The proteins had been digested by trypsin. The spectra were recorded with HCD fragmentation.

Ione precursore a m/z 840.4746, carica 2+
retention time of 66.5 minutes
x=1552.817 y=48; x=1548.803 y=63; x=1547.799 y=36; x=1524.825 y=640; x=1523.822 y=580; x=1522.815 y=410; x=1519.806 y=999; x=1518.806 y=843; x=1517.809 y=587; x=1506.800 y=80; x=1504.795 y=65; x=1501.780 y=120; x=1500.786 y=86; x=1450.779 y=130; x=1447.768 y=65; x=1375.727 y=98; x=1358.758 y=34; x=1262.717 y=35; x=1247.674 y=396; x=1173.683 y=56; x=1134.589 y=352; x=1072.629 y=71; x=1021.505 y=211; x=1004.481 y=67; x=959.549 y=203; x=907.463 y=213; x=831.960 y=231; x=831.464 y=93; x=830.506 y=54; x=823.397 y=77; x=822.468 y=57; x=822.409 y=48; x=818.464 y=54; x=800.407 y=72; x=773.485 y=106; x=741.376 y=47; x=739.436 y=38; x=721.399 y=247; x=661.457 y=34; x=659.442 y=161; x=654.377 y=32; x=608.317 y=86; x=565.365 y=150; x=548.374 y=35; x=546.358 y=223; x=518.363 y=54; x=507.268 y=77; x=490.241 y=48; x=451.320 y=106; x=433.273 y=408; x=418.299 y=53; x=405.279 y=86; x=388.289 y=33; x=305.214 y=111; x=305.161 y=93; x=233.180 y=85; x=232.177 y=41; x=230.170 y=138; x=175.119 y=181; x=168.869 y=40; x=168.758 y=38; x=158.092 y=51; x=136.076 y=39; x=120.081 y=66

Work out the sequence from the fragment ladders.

With a charge of 2+, the precursor at m/z 840.4746 amounts to 1678.935 Da as a neutral molecule.

The y series goes from the C-terminus, and its starting value is water plus a proton (19.018):
y1 175.119: +156.101 = R
y? 507.268: +332.149 = a gap, left open
y? 608.317: +101.049 = T
y? 721.399: +113.082 = L/I
y? 907.463: +186.064 = maybe W, or A + D, or E + G; order not shown
y? 1021.505: +114.042 = N
y? 1134.589: +113.084 = L/I
y? 1247.674: +113.085 = L/I
Gap from the last y ion to MH+: 432.27 = Q with the terminal +304.21

Reading from the N-terminal end, the b series starts at a proton (1.007):
b1 433.273: +432.266 = Q with the terminal +304.21
b2 546.358: +113.085 = L/I
b3 659.442: +113.084 = L/I
b4 773.485: +114.043 = N
b5 830.506: +57.021 = G
b6 959.549: +129.043 = E
b7 1072.629: +113.080 = L/I
b8 1173.683: +101.054 = T
b? 1358.758: +185.075 = maybe A + N, or G + Q; order not shown
Gap from the last b ion to MH+ - H2O: 303.17 = maybe F + R; order not shown

b 1358.758 plus y 175.119 differs from the neutral mass plus two protons by 147.07 = F

From these steps alone: (tmtpro)-QLLNGELT[185.075]FR. Mass does not tell L from I, so L stands for either.

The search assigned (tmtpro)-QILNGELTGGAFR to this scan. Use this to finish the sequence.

- GGA: calculated 185.080, observed 185.075
Total: 1678.933 Da calculated, 1678.935 Da from the precursor.

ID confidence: 0.99
Interpreted peaks: {"433.273": "b1", "1247.674": "y12", "1134.589": "y11", "721.399": "y7", "831.960": "precursor-NH3^2", "546.358": "b2", "907.463": "y9", "1021.505": "y10", "959.549": "b6", "175.119": "y1", "659.442": "b3", "305.214": "intact tag", "773.485": "b4", "305.161": "y2-NH3", "831.464": "precursor-H2O^2", "405.279": "a1", "608.317": "y6", "507.268": "y5", "1072.629": "b7", "1004.481": "y10-NH3", "120.081": "immonium F", "1173.683": "b8", "830.506": "b5", "518.363": "a2", "158.092": "y1-NH3", "490.241": "y5-NH3", "1358.758": "b11"}